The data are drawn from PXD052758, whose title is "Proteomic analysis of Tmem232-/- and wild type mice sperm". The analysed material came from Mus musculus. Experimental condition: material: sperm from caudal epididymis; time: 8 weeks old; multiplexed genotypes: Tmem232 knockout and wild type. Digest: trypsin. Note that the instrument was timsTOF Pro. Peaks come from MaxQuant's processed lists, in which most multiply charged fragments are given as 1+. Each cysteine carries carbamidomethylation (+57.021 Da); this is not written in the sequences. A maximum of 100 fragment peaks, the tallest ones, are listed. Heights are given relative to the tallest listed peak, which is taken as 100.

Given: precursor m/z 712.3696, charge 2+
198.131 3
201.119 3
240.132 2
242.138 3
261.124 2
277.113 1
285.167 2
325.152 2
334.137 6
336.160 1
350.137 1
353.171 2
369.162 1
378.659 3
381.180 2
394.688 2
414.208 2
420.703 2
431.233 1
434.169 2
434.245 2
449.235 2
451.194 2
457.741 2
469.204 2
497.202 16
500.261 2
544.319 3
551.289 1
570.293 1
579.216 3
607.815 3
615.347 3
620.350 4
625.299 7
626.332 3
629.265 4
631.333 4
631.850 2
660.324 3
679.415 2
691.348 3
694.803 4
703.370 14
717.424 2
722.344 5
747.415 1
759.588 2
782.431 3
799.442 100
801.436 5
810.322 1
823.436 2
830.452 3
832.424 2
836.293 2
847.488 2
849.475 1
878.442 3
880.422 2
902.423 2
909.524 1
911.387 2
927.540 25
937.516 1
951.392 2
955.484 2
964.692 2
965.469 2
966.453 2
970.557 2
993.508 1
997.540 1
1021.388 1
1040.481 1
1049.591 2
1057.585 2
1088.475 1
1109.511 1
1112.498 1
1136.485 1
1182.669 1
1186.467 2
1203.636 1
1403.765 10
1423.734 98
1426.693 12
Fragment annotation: y2-H2O 285.17, internal GFE 334.14, b6-NH3++ 353.17, y3-NH3 414.21, y3 431.23, a4 469.20, b4 497.20, y4 544.32, y5 615.35, b5 625.30, p-H2O++ 703.37, b6 722.34, y7 799.44, b8 880.42, y8-H2O 909.52, y8 927.54, b9 993.51, y10 1203.64, p 1423.73
Likeliest peptide: YGFEKPSAIQQR
Estimated confidence: 0.99
Modified residues: none
Elemental formula: C64H98N18O19
Calculated monoisotopic mass: 1422.7256 Da
Error: -0.6 ppm
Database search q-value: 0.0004
Observed mass: 1422.725 Da
Peptide ends: one end was not made by the enzyme